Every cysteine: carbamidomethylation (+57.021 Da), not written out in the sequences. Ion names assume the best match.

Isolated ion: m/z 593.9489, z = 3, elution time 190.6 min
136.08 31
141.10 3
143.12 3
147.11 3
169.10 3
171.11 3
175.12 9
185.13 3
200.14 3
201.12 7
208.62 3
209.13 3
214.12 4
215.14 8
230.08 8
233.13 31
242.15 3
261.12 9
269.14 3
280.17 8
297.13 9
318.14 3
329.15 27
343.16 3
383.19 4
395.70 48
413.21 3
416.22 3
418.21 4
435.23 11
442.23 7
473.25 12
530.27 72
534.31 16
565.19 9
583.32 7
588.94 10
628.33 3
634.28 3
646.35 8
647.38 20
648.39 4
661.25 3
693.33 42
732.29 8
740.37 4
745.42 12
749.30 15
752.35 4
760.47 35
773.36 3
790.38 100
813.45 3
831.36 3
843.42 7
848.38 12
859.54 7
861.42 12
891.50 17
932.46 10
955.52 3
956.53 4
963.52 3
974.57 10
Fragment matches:
m/z 790.38: y8
m/z 530.27: y6
m/z 395.70: y8++
m/z 693.33: y7
m/z 136.08: imm Y
m/z 233.13: internal-PY-CO
m/z 749.30: b7
m/z 848.38: b8
m/z 473.25: y5
m/z 861.42: y9
m/z 932.46: y10
m/z 261.12: internal-PY
m/z 565.19: b5
m/z 175.12: y1
m/z 230.08: internal-ND
m/z 732.29: b7-NH3
m/z 416.22: y4
m/z 343.16: internal-NDI
m/z 169.10: internal-AP
m/z 141.10: internal-AP-CO
m/z 208.62: y4++
m/z 185.13: internal-IA
m/z 661.25: b6-NH3
m/z 318.14: internal-PYG
m/z 143.12: internal-AV-CO
m/z 773.36: y8-NH3
m/z 171.11: internal-AV
m/z 242.15: internal-AVA
Assignment: DGYNDIAVAAPYGGPSGR
Est. probability: 99%
Monoisotopic mass: 1778.8224 Da | Precursor error: +1.4 ppm | Protein: Integrin alpha-IIb (ITGA2B, P08514) | Taxon: Homo sapiens | Observed mass: 1778.825 Da | Order taken from the database: D1-D5, I6-A7, P15-G17

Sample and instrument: In terms of species, the sample is from Homo sapiens. Recorded for this sample: material: peripheral blood mononuclear cell nuclear extract; treatment: none (nuclear proteome); extract: nuclear extract, FASP digest; method: label-free, SAX fractionation; fraction: SAX pH 11. Protease: trypsin. Fragment ions were generated by HCD.